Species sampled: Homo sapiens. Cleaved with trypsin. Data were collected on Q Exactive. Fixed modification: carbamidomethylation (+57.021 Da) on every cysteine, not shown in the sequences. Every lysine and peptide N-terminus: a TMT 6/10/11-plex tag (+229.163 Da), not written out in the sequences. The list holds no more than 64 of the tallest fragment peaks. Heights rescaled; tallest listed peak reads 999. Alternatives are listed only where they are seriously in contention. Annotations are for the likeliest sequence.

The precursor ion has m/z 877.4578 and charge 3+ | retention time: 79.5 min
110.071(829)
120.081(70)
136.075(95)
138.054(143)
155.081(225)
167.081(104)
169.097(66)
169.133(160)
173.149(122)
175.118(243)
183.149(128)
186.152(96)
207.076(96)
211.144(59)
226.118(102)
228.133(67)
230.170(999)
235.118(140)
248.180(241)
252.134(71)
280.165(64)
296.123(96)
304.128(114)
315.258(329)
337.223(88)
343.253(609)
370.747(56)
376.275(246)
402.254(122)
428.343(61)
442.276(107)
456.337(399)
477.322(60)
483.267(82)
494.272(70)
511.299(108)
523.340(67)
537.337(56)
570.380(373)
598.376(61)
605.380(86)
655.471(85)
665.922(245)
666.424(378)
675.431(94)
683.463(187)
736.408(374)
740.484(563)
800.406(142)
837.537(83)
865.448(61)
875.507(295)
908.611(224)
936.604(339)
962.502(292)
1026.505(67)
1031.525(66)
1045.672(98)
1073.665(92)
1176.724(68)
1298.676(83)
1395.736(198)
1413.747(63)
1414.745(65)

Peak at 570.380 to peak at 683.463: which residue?
The interval measures 113.083 and matches leucine or isoleucine (L/I), residue mass 113.084.

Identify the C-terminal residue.
That is arginine (R).

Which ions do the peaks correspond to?
y1 (175.118); y7 (800.406); y9 (1026.505); b1 (343.253); b2 (456.337); b3 (570.380); b4 (683.463); b5 (740.484); b6 (837.537); b7 (936.604); b8 (1073.665); b8^2+ (537.337); y5-CH4SO (511.299); y7-CH4SO (736.408); y8-CH4SO (865.448); y9-CH4SO (962.502); a1 (315.258); a2 (428.343); a4 (655.471); a7 (908.611); a8 (1045.672); internal PGP (252.134); imm. H (110.071); cleaved tag (230.170)

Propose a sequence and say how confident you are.
IINLGPVHPGPLS[Phospho]PEPQPM[Oxidation]GVR 90%

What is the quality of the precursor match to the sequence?
Theoretical m/z = 877.4624, thus error = -5.3 ppm.

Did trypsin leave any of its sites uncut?
No site was missed.

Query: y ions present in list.
y1, y7 and y9.